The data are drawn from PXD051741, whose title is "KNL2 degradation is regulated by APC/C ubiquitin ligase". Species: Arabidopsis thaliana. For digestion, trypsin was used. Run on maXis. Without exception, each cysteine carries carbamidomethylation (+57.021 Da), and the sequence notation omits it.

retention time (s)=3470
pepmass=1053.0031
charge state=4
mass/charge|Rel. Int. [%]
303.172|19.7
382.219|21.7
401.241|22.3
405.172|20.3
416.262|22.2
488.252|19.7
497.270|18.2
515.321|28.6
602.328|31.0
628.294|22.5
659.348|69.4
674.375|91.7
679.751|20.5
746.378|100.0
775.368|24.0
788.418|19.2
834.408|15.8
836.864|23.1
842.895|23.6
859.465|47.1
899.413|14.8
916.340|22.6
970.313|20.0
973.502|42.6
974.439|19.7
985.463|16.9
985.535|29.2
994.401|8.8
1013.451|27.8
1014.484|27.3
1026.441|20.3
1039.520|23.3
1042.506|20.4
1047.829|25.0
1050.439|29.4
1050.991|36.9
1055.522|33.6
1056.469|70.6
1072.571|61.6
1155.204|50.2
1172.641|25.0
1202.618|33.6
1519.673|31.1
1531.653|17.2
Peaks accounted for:
- 303.172: y2
- 416.262: y3
- 602.328: y5
- 659.348: y6
- 746.378: y7
- 859.465: y8
- 973.502: y9
- 1072.571: y10
- 1026.441: b17²⁺
- 1519.673: b25²⁺
- 1013.451: b25³⁺
- 1155.204: b29³⁺
- 1014.484: y18-NH3²⁺
Leading candidate: DSYMHPQFM[Oxidation]SDVMKPLQIEQLMDQEVVNLSGGELQR [0.40]; alternatively DSYMHPQFMSDVM[Oxidation]KPLQIEQLMDQEVVNLSGGELQR [0.25]; alternatively DSYM[Oxidation]HPQFMSDVMKPLQIEQLMDQEVVNLSGGELQR [0.20]; alternatively DSYMHPQFMSDVMKPLQIEQLM[Oxidation]DQEVVNLSGGELQR [0.05]
The fragments leave the site open.
From protein: ABC transporter E family member 2 (ABCE2, Q8LPJ4); Protein positions: 440-475; Taxon: Arabidopsis thaliana; Observed mass: 4207.983 Da